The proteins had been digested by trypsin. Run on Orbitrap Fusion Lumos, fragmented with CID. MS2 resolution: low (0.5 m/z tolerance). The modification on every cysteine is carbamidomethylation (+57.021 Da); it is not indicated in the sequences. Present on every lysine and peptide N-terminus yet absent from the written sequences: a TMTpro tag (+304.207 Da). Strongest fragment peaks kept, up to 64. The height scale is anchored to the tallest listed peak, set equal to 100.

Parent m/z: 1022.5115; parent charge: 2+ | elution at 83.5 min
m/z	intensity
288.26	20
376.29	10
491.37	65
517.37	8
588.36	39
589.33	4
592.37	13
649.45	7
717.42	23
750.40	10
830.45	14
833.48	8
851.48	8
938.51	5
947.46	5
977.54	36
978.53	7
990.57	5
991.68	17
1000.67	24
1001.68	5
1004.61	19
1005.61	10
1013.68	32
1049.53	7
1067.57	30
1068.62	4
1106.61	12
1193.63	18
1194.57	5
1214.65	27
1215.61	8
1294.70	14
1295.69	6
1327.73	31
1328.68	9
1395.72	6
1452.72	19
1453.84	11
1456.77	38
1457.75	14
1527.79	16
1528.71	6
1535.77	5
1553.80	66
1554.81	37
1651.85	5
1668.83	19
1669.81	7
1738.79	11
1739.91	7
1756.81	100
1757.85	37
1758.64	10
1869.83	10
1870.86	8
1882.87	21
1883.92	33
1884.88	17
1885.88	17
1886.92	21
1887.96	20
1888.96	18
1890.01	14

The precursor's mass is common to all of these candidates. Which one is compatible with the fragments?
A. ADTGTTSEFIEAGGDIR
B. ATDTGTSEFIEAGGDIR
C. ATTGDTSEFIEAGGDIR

ADTGTTSEFIEAGGDIR (A).

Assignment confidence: secure, 99%
Annotated peaks:
- 1756.81: b15
- 1553.80: y15
- 491.37: b2
- 588.36: y6
- 1456.77: b11
- 1554.81: y15 isotope
- 1757.85: b15 isotope
- 977.54: y9
- 1013.68: precursor-H2O++
- 1327.73: b10
- 1067.57: b8
- 1214.65: b9
- 717.42: y7
- 288.26: y2
- 1452.72: y14
- 1668.83: y16
- 1193.63: y11
- 1527.79: b12
- 830.45: y8
- 1294.70: y12
- 1457.75: b11 isotope
- 592.37: b3
- 1106.61: y10
- 1738.79: b15-H2O
- 1453.84: y14 isotope
- 376.29: b1
- 750.40: b5
- 1869.83: b16
- 1328.68: b10 isotope
- 851.48: b6
- 1870.86: b16 isotope
- 833.48: b6-H2O
- 517.37: y5
- 1215.61: b9 isotope
- 978.53: y9 isotope
- 1669.81: y16 isotope
- 1739.91: b15-H2O isotope
- 1049.53: b8-H2O
- 649.45: b4
- 1395.72: y13
- 1528.71: b12 isotope
- 1295.69: y12 isotope
- 1535.77: y15-H2O
- 938.51: b7
- 1651.85: y16-NH3
- 1194.57: y11 isotope
- 1068.62: b8 isotope
- 589.33: y6 isotope